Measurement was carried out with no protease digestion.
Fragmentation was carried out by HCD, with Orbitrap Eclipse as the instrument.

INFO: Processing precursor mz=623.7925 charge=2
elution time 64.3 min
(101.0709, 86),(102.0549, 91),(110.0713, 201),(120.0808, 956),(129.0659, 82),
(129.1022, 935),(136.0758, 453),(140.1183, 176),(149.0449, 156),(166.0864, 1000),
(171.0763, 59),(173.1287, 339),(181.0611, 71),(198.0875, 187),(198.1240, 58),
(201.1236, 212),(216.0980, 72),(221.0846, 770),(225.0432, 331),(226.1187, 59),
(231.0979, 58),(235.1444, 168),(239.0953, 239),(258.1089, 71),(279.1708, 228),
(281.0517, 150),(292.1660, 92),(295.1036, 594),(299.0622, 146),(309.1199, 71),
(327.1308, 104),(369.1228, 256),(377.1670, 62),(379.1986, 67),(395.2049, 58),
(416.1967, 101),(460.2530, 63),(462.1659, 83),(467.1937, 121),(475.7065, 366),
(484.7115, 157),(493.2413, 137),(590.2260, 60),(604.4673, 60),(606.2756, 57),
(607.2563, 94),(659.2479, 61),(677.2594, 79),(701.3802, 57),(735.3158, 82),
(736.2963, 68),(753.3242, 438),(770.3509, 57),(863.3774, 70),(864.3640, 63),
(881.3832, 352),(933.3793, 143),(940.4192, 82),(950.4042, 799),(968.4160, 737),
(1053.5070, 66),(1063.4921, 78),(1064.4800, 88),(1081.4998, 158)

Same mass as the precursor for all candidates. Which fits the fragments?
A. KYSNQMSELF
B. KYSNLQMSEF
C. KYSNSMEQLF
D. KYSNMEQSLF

Answer: D
Number of matched b and y ions: 8 for A, 5 for B, 8 for C and 11 for D.

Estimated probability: 99%
Assignments:
y1 166.0864
imm(F) 120.0808
b8-H2O 950.4042
b8 968.4160
imm(Y) 136.0758
b6 753.3242
b8-H2O(2+) 475.7065
b7 881.3832
internal SL-CO 173.1287
y2 279.1708
internal SL 201.1236
internal QS-H2O 198.0875
b9 1081.4998
b8(2+) 484.7115
b4 493.2413
b5-NH3 607.2563
b2 292.1660
imm(E) 102.0549
b9-NH3 1064.4800
imm(Q) 101.0709
internal SNME 462.1659
b6-H2O 735.3158
a8 940.4192
b9-H2O 1063.4921
internal QS 216.0980
internal EQ 258.1089
b7-H2O 863.3774
b6-NH3 736.2963
b3 379.1986
a9 1053.5070
b7-NH3 864.3640
b6(2+) 377.1670
b5-H2O 606.2756